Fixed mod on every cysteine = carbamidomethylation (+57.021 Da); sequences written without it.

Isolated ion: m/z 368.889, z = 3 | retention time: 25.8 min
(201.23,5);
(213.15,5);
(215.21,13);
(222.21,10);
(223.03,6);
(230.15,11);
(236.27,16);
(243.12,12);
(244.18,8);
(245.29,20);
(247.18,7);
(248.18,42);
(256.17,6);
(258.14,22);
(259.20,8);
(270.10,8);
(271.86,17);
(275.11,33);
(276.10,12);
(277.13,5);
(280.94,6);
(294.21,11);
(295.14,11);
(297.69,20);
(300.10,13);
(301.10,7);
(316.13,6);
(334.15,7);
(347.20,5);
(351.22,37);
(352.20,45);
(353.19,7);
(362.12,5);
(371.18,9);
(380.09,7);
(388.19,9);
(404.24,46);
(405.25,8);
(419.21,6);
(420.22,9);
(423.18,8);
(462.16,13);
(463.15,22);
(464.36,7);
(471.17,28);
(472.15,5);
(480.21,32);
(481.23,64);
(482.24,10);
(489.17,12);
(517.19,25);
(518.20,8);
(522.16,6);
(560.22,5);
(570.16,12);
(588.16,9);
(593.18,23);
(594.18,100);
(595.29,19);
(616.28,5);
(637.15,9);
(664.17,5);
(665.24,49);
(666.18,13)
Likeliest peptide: HHLTVLGVTK
P(correct): 0.99
Alternative assignments: none close
Chemical formula: C50H85N15O13 | Monoisotopic mass: 1103.6451 Da | Cleavages seen: 8 of 9 | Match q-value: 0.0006 | Protein: Polyketide synthase PksL (pksL, Q05470) | Taxon: Bacillus subtilis | Order taken from the database: none
Peak assignments: y2-H2O = 230.15, b4++ = 245.29, a2 = 247.18, y2 = 248.18, b2 = 275.11, b5++ = 295.14, y3 = 347.20, b6++ = 351.22, b3 = 388.19, y4 = 404.24, y4 13C = 405.25, b9++ = 480.21, b4 = 489.17

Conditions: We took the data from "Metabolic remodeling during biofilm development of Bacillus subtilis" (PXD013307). The origin of the sample is Bacillus subtilis subsp. subtilis NCIB 3610 = ATCC 6051 = DSM 10. The sample: strain: NCIB 3610; material: pellicle biofilm cells; time: 28 h. Enzyme used for proteolysis: trypsin. The fragmentation method was HCD. Low-resolution MS/MS; allow 0.5 m/z on fragment masses.